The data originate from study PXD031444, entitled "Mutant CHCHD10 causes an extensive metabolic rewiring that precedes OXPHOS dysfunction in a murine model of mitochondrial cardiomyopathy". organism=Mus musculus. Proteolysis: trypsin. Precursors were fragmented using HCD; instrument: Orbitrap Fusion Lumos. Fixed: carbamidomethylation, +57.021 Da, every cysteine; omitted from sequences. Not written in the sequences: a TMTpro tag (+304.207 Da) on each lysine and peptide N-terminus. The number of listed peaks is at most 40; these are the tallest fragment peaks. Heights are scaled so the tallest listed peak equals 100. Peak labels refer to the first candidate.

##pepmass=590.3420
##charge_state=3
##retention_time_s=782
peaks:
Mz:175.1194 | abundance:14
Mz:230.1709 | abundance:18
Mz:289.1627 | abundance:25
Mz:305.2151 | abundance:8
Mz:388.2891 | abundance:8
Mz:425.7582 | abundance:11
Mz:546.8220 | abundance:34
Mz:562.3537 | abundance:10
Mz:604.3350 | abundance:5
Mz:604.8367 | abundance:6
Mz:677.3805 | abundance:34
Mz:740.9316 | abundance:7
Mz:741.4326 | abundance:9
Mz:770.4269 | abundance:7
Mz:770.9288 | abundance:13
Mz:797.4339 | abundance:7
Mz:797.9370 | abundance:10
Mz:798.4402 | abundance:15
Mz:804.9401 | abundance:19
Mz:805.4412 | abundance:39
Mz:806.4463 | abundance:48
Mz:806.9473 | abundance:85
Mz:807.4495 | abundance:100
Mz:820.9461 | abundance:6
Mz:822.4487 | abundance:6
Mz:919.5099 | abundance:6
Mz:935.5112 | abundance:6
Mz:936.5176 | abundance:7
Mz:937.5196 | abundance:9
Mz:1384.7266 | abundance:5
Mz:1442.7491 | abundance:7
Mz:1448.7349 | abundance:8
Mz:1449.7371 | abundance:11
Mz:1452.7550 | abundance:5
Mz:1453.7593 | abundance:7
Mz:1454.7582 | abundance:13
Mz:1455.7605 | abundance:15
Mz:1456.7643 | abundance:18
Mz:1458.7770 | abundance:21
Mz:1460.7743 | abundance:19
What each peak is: 546.8220 y_6++, 604.3350 y_7++, 562.3537 b_3+, 677.3805 b_4+, 305.2151 cleaved tag, 604.8367 y_7++ 13C
Proposed peptide: VASDLDRQEK
Assignment confidence: 0.60